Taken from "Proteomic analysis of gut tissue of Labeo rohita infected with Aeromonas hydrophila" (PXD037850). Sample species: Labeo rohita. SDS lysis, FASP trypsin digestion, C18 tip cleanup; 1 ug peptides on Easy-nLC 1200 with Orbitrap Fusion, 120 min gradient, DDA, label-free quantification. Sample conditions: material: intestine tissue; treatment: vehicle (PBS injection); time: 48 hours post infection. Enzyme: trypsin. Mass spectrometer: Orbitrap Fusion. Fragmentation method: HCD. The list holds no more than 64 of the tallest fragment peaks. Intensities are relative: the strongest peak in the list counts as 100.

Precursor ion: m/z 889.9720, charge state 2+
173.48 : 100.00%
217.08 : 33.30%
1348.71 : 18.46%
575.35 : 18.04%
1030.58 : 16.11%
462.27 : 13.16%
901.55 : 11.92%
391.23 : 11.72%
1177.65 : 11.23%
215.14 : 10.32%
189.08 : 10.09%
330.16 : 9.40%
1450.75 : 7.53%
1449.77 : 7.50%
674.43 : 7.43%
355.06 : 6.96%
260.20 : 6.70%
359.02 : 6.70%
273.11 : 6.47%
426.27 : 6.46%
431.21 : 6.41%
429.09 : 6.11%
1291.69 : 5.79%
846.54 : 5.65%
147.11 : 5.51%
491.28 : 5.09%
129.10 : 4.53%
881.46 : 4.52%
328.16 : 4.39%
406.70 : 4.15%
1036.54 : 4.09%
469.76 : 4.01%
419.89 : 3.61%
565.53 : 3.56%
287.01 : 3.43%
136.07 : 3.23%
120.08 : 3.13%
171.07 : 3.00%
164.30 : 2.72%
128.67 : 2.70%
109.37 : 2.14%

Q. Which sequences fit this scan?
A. SELTGNFENLVLAMLK [99%]

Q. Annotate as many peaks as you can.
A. 120.08 [Imm-F], 129.10 [y(1)-H2O], 147.11 [y(1)], 189.08 [a(2)], 215.14 [internal LT], 217.08 [b(2)], 260.20 [y(2)], 273.11 [internal TGN], 330.16 [b(3)], 391.23 [y(3)], 431.21 [b(4)], 462.27 [y(4)], 575.35 [y(5)], 674.43 [y(6)], 881.46 [parent-NH3 2+], 901.55 [y(8)], 1030.58 [y(9)], 1177.65 [y(10)], 1291.69 [y(11)], 1348.71 [y(12)], 1449.77 [y(13)]

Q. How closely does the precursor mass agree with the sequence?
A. The theoretical m/z is 889.9715, which gives an error of +0.6 ppm.